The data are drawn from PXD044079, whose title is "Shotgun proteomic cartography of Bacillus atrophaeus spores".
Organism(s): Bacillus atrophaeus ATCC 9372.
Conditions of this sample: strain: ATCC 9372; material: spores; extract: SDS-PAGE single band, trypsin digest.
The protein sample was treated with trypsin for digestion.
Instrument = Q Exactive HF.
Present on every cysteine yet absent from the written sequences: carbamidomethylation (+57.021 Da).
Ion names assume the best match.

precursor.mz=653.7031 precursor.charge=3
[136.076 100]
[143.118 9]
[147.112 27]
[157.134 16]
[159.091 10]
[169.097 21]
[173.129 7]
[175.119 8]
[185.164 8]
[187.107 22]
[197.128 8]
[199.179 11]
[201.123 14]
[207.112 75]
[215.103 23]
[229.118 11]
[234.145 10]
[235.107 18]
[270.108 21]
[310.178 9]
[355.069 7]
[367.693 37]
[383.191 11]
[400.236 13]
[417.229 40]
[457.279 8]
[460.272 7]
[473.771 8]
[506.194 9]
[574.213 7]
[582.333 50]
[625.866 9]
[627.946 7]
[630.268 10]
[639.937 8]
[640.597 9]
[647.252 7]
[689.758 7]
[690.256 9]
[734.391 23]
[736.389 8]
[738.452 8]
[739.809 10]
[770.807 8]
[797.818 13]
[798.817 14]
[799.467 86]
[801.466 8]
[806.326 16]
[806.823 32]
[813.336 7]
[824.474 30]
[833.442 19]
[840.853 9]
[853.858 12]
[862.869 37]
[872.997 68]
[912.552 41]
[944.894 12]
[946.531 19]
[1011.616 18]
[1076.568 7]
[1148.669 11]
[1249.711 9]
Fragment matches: y7 799.467 | y16²⁺ 872.997 | y16³⁺ 582.333 | y8 912.552 | y15²⁺ 824.474 | y1 147.112 | b2 215.103 | b14-H2O²⁺ 734.391 | a2 187.107 | int DPG 270.108 | y9 1011.616 | y7²⁺ 400.236 | y10 1148.669 | int PGDI 383.191 | y11 1249.711 | y13²⁺ 738.452 | y4-NH3 457.279
Top hit: VDPGDIITHVLPLDQAKK
Posterior probability: 99%
Modified residues: none; Precursor mass error: +1.9 ppm; Explained intensity: 39%; Bond coverage: 9 of 17; Protein match: Probable NAD alcohol dehydrogenase (BATR1942_01965, A0ABN3Z5W8)